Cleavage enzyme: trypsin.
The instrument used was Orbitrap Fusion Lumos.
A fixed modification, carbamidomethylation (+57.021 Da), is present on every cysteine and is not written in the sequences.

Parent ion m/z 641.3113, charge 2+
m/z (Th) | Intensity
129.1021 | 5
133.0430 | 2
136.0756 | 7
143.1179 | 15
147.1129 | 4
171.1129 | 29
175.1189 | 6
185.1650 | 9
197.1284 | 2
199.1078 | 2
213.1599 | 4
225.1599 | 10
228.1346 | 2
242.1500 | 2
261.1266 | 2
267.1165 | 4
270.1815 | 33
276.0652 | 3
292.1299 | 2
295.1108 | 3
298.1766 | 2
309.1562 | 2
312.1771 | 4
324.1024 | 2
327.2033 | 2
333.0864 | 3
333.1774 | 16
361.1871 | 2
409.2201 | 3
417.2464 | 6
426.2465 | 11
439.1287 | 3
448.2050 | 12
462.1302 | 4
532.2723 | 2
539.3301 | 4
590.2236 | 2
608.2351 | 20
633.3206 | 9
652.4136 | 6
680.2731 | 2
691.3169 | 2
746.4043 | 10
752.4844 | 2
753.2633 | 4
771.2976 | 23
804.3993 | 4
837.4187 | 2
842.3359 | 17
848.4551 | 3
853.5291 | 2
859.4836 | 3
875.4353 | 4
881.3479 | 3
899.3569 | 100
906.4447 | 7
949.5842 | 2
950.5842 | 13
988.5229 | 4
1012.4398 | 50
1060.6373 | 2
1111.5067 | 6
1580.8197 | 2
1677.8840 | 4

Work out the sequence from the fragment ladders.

The precursor ion at m/z 641.3113 carries charge 2+, so its neutral mass is 1280.608 Da.

y ions, from the C-terminus, starting at water plus a proton (19.018):
y1 147.1129: +128.0951 = K
y(n) 333.1774: +186.0645 = a mass that would fit W, or A + D, or E + G
y(n) 448.2050: +115.0276 = D
y(n) 608.2351: +160.0301 = C(+57.02)
y(n) 771.2976: +163.0625 = Y
y(n) 842.3359: +71.0383 = A
y(n) 899.3569: +57.0210 = G
y(n) 1012.4398: +113.0829 = L/I
y(n) 1111.5067: +99.0669 = V
From the last y ion up to MH+: 170.11 = a mass that would fit A + V, or G + L/I

Reading the b ions from the N-terminus, with a proton (1.007) as the start:
b2 171.1129: +170.1056 = a mass that would fit A + V, or G + L/I
b3 270.1815: +99.0686 = V

That gives [gap 170.1056]VLGAYCD[gap 186.0645]K; these steps do not settle the rest. Read L as L or I.

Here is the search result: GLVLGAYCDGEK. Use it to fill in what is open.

170.1056 Da is GL, whose residues add up to 170.106.
186.0645 Da is GE, whose residues add up to 186.064.
The peptide's calculated mass is 1280.607 Da.

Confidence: almost certain
Peak labels:
899.3569: y8
1012.4398: y9
270.1815: b3
171.1129: b2
771.2976: y6
608.2351: y5
842.3359: y7
333.1774: y3
143.1179: a2
448.2050: y4
185.1650: LV-CO internal
136.0756: immonium Y
1111.5067: y10
129.1021: y1-H2O
147.1129: y1
462.1302: CDGE internal
213.1599: LV internal
881.3479: y8-H2O
276.0652: CD internal
439.1287: YCD internal
333.0864: CDG internal
292.1299: GAY internal
324.1024: YC internal
242.1500: LGA internal
133.0430: immonium C(cam)
590.2236: y5-H2O